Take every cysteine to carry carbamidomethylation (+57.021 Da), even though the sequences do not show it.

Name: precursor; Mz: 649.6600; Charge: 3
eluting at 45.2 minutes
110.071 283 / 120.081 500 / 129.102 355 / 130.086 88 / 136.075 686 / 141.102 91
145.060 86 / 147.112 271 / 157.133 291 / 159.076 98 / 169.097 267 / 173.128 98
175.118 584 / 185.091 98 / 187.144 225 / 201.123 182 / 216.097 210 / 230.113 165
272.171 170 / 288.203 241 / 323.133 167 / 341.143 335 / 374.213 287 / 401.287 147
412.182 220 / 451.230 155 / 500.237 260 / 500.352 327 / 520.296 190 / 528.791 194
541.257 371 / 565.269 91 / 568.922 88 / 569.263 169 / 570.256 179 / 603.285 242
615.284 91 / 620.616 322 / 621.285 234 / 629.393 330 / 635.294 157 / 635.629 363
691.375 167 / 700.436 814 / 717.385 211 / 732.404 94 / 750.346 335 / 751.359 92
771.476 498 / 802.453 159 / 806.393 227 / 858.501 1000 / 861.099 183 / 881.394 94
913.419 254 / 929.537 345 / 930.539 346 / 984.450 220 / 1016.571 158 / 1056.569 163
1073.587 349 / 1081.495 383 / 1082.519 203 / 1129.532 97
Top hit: QTQAASASQ[Deamidated]GSASAAEVLLR [0.80] or QTQAASASQGSASAAEVLLR as its M+1 isotope [0.10]
Measured neutral mass: 1945.958 Da
Peak labels (best match):
858.501,y8
700.436,y6
175.118,y1
771.476,y7
1073.587,y11
930.539,y9 iso1
929.537,y9
341.143,b3-NH3
629.393,y5
500.352,y4
500.237,b5
288.203,y2
412.182,b4-NH3
216.097,int. GSA
528.791,y11-NH3(2+)
570.256,b6-NH3
569.263,b6-H2O
230.113,b2
1056.569,y11-NH3
1016.571,y10
401.287,y3
159.076,int. AS
145.060,int. GS

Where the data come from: The specimen is from Homo sapiens. For digestion, trypsin was used. Ions fragmented via HCD.